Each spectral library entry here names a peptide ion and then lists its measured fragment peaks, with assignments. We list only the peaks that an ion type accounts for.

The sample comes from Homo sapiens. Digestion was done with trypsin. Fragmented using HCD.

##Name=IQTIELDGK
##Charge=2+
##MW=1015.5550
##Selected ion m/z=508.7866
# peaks
m/z=129.103, h=17, assignment=y1-H2O;
m/z=130.087, h=3, assignment=y1-NH3;
m/z=147.114, h=4, assignment=y1;
m/z=186.125, h=6, assignment=y2-H2O;
m/z=187.145, h=16, assignment=int. TI-CO;
m/z=197.129, h=4, assignment=int. TI-H2O;
m/z=204.135, h=59, assignment=y2;
m/z=214.156, h=3, assignment=a2;
m/z=215.140, h=13, assignment=int. TI;
m/z=225.124, h=39, assignment=b2-NH3;
m/z=242.151, h=44, assignment=b2;
m/z=243.135, h=5, assignment=int. IE;
m/z=301.153, h=4, assignment=y3-H2O;
m/z=319.162, h=27, assignment=y3;
m/z=325.187, h=6, assignment=b3-H2O;
m/z=326.169, h=4, assignment=b3-NH3;
m/z=344.184, h=14, assignment=int. TIE;
m/z=414.235, h=4, assignment=y4-H2O;
m/z=432.247, h=30, assignment=y4;
m/z=443.239, h=13, assignment=y8-H2O++;
m/z=471.248, h=4, assignment=int. IELD;
m/z=543.279, h=17, assignment=y5-H2O;
m/z=561.287, h=32, assignment=y5;
m/z=674.377, h=25, assignment=y6;
m/z=757.411, h=10, assignment=y7-H2O;
m/z=775.421, h=100, assignment=y7;
m/z=886.453, h=22, assignment=y8-NH3
END
Probability correct: 99%

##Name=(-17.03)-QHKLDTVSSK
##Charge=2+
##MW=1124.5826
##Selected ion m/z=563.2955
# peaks
m/z=101.107, h=4, assignment=K immonium;
m/z=110.071, h=28, assignment=H immonium;
m/z=129.102, h=100, assignment=y1-H2O;
m/z=130.086, h=20, assignment=y1-NH3;
m/z=147.112, h=38, assignment=y1;
m/z=216.135, h=6, assignment=y2-H2O;
m/z=221.103, h=36, assignment=a2;
m/z=234.144, h=18, assignment=y2;
m/z=249.098, h=68, assignment=b2;
m/z=321.175, h=27, assignment=y3;
m/z=359.178, h=4, assignment=b3-H2O;
m/z=377.192, h=24, assignment=b3;
m/z=420.248, h=5, assignment=y4;
m/z=439.247, h=5, assignment=y8++;
m/z=490.276, h=9, assignment=b4;
m/z=554.293, h=9, assignment=precursor-H2O++;
m/z=605.303, h=9, assignment=b5;
m/z=636.315, h=25, assignment=y6;
m/z=749.402, h=30, assignment=y7
END
Probability correct: 90%